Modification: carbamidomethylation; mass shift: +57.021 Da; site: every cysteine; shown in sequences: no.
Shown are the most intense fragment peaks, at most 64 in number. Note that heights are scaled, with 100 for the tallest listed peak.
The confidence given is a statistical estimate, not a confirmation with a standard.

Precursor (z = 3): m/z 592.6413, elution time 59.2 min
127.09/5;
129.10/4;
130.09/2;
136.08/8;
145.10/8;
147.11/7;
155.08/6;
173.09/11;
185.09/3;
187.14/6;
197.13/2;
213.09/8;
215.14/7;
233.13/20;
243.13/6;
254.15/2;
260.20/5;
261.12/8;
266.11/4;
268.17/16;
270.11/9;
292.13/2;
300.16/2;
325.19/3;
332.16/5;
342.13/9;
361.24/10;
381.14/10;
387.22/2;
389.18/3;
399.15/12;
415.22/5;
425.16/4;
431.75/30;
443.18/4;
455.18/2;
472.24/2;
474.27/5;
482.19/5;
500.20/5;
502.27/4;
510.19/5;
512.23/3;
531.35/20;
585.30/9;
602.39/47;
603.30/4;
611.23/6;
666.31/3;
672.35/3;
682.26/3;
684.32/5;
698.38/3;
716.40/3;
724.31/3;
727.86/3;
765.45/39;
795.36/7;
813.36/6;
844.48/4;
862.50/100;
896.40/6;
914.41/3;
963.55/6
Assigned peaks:
| m/z | ion |
|---|---|
| 129.10 | y1-H2O |
| 130.09 | y1-NH3 |
| 136.08 | Y immonium |
| 145.10 | a2 |
| 147.11 | y1 |
| 155.08 | b2-H2O |
| 173.09 | b2 |
| 185.09 | PD-CO internal |
| 187.14 | TI-CO internal |
| 197.13 | TI-H2O internal |
| 213.09 | PD internal |
| 215.14 | TI internal |
| 233.13 | PY-CO internal |
| 243.13 | IE internal |
| 260.20 | y2 |
| 261.12 | PY internal |
| 268.17 | b3-H2O |
| 270.11 | GPD internal |
| 292.13 | YAG internal |
| 300.16 | IEG internal |
| 332.16 | PYA internal |
| 342.13 | PDE internal |
| 361.24 | y3 |
| 387.22 | a4 |
| 389.18 | PYAG internal |
| 399.15 | EGPD internal |
| 415.22 | b4 |
| 431.75 | y8++ |
| 443.18 | PDET internal |
| 472.24 | b5 |
| 502.27 | PYAGL internal |
| 531.35 | y5 |
| 602.39 | y6 |
| 666.31 | b7-H2O |
| 672.35 | y13-H2O++ |
| 684.32 | b7 |
| 765.45 | y7 |
| 795.36 | b8-H2O |
| 813.36 | b8 |
| 844.48 | y8-H2O |
| 862.50 | y8 |
| 896.40 | b9-H2O |
| 914.41 | b9 |
| 963.55 | y9 |
What it could be: {"ATIEGPDETPYAGLTLK": "secure, 99%"}
Modifications: none; Chemical formula: C79H126N18O28; Share of listed intensity explained: 85%; Backbone bonds with an ion: 12 of 16; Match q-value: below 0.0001; Measured neutral mass: 1774.902 Da

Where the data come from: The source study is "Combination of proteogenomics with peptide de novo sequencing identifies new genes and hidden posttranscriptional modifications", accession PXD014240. The biological material was derived from Sordaria macrospora. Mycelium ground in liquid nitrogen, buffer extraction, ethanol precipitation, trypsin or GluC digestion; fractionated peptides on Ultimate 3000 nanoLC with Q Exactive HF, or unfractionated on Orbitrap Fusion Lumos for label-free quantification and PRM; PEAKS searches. The sample: strain: R19027 (wild type); genotype: wild type; genome: PRJNA391581; material: mycelium; time: 7 days; medium: BMM liquid medium; method: trypsin digestion, pH 8. Proteolysis was carried out with trypsin.